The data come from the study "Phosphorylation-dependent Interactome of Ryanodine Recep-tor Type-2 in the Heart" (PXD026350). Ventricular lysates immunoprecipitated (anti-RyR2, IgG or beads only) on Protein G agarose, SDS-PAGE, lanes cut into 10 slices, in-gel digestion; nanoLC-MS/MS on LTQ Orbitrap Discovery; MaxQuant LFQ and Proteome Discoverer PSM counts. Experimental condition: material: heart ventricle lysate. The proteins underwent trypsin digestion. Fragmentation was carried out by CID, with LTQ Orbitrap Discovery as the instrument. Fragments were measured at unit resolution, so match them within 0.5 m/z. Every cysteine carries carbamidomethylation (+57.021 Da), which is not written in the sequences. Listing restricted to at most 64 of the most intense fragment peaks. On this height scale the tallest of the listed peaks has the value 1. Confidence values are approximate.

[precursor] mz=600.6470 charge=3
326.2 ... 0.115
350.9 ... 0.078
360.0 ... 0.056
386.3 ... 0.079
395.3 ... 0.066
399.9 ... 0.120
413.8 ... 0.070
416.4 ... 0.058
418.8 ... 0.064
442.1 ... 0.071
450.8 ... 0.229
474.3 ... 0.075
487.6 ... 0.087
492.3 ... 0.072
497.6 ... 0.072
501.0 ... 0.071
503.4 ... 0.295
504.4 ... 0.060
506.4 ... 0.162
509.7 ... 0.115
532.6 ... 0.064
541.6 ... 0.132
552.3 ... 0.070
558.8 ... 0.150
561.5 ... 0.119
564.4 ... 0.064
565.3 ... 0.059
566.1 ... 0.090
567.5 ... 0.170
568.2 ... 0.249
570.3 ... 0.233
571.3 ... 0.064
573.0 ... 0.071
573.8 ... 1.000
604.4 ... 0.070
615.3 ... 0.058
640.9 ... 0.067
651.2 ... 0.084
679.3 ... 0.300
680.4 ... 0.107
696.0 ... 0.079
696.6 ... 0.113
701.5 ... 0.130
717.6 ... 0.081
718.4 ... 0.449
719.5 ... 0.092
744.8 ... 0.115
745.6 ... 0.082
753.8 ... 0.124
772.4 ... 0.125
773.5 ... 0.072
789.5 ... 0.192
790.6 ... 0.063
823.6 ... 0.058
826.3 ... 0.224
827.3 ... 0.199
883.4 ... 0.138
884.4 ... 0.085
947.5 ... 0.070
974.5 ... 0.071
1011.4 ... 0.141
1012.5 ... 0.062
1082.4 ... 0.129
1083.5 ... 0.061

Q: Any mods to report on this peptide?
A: Yep: oxidation on M1.

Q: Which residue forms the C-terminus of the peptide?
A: Arginine, written R.

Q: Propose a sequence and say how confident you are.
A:
- M(ox)FDRIFGQANTSLKR 99%

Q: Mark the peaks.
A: y6 = 718.4, b5 = 679.3, y4 = 503.4, y7 = 789.5, b8^2 = 506.4, b8 = 1011.4, b7 = 883.4, b9^2 = 541.6, b9 = 1082.4, y7-17 = 772.4, y13^2 = 753.8, y10^2 = 561.5, b5 13C = 680.4, y6 13C = 719.5, b4 = 566.1, b7 13C = 884.4, y12^2 = 696.0, y7-17 13C = 773.5, y9 = 974.5, b7^2 = 442.1, y5 = 604.4, b6^2 = 413.8, y7^2 = 395.3, y7 13C = 790.6, b8 13C = 1012.5, b9 13C = 1083.5, y4 13C = 504.4, y3 = 416.4